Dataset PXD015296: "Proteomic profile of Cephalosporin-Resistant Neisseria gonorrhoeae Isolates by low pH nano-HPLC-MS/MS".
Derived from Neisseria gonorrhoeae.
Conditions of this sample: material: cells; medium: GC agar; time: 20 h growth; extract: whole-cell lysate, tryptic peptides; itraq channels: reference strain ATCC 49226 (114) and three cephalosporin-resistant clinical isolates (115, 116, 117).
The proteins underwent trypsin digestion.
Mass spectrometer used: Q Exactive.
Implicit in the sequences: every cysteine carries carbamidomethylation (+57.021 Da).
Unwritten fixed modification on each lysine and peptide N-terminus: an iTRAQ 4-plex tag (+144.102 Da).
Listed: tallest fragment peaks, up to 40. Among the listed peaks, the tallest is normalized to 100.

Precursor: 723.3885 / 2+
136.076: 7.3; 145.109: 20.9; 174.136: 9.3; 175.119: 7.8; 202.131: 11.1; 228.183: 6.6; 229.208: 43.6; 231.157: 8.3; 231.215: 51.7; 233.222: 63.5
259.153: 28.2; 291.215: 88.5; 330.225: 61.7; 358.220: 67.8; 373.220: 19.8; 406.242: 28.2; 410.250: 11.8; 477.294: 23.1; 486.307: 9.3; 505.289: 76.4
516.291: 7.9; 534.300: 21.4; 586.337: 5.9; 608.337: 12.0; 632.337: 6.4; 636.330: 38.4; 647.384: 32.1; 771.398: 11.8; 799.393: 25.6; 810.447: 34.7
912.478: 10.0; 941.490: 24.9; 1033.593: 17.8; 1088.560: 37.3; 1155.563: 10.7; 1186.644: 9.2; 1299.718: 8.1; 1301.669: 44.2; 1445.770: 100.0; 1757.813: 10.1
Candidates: {"GGVFMYLQDK": "very high, 99%"}
Explained intensity: 72%
Backbone bonds with an ion: 9 of 9
Species: Neisseria gonorrhoeae
Residues whose order the peaks leave open: none
Ions assigned:
136.076: 7.3 (Y immonium); 145.109: 20.9 (whole tag); 174.136: 9.3 (a1); 175.119: 7.8 (unknown); 202.131: 11.1 (b1); 228.183: 6.6 (unknown); 229.208: 43.6 (unknown); 231.157: 8.3 (a2); 231.215: 51.7 (unknown); 233.222: 63.5 (unknown)
259.153: 28.2 (b2); 291.215: 88.5 (y1); 330.225: 61.7 (a3); 358.220: 67.8 (b3); 373.220: 19.8 (unknown); 406.242: 28.2 (y2); 410.250: 11.8 (unknown); 477.294: 23.1 (a4); 486.307: 9.3 (unknown); 505.289: 76.4 (b4)
516.291: 7.9 (y3-H2O); 534.300: 21.4 (y3); 586.337: 5.9 (unknown); 608.337: 12.0 (a5); 632.337: 6.4 (unknown); 636.330: 38.4 (b5); 647.384: 32.1 (y4); 771.398: 11.8 (a6); 799.393: 25.6 (b6); 810.447: 34.7 (y5)
912.478: 10.0 (b7); 941.490: 24.9 (y6); 1033.593: 17.8 (unknown); 1088.560: 37.3 (y7); 1155.563: 10.7 (b9); 1186.644: 9.2 (unknown); 1299.718: 8.1 (unknown); 1301.669: 44.2 (unknown); 1445.770: 100.0 (parent); 1757.813: 10.1 (unknown)